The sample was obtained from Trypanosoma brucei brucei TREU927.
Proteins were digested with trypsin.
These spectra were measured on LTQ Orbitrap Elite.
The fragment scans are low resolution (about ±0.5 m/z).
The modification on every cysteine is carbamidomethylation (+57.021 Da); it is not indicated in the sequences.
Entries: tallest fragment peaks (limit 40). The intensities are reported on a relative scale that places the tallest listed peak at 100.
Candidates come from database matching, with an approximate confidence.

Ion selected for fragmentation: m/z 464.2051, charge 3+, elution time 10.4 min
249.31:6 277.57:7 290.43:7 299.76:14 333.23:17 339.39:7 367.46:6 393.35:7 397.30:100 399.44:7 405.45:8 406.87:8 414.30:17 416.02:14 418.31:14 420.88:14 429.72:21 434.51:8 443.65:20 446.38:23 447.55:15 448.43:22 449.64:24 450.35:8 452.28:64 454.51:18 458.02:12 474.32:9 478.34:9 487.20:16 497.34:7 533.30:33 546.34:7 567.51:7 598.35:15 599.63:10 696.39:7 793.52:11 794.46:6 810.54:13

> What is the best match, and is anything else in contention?
PFHDTPYDQDR
Confidence in the match: high, 99%

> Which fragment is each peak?
b4^2 at 249.31; b5^2 at 299.76; y6^2 at 397.30; y3 at 418.31; b7-H2O^2 at 420.88; b7^2 at 429.72; b8-H2O^2 at 478.34; b8^2 at 487.20; b4 at 497.34; y4 at 533.30; b5 at 598.35; y5 at 696.39; y6 at 793.52; y6 iso1 at 794.46

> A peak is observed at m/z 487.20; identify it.
That's b8^2 at m/z 487.20, in other words the first 8 residues (PFHDTPYD), charge 2+.

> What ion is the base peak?
m/z 397.30 is identified as y6^2, representing the last 6 residues (PYDQDR), charge 2+.

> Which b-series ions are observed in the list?
b4, b5, b7 and b8.